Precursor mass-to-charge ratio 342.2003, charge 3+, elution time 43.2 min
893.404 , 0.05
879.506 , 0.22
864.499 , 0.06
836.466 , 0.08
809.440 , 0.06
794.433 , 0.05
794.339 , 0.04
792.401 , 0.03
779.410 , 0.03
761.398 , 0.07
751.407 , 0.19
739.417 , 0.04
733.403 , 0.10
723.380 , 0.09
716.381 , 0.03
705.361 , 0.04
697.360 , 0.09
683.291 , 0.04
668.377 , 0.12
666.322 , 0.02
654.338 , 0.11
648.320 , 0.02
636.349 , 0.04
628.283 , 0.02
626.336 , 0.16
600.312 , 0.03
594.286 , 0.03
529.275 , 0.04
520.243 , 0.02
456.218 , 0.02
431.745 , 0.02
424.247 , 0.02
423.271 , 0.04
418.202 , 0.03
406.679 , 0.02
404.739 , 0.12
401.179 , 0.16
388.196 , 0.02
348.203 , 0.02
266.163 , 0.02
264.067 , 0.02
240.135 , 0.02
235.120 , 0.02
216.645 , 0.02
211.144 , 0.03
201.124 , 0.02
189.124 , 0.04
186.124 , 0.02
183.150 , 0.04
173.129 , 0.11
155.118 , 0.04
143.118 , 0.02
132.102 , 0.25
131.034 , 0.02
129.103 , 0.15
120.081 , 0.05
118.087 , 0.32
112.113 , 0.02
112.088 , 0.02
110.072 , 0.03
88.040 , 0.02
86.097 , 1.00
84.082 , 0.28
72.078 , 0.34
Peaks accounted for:
mz,ion
118.087,y1
189.124,y2
401.179,b3
529.275,b4
626.336,b5
723.380,b6
836.466,b7
84.082,imm. K-NH3
86.097,imm. L/I
88.040,imm. D
112.088,imm. R-NH3
Rank 1: REDKPPLAV
Confidence in the match: high
Lower-ranked matches: -
PTMs: none
Elemental formula: C45H77N13O14
Calculated monoisotopic mass: 1023.5713 Da
Precursor error: +7.6 ppm
Share of listed intensity explained: 42%
Backbone bonds with an ion: 6 of 8
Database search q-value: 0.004
From protein: Plexin-D1 (PLXND1, Q9Y4D7)
Observed mass: 1023.579 Da
Stretches of unproven order: R1-D3

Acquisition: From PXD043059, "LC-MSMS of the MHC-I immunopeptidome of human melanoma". Sample: Homo sapiens. Recorded for this sample: extract: MHC class I immunoprecipitated peptides. Take into account that no protease digestion was applied to these peptides. Instrument: orbitrap.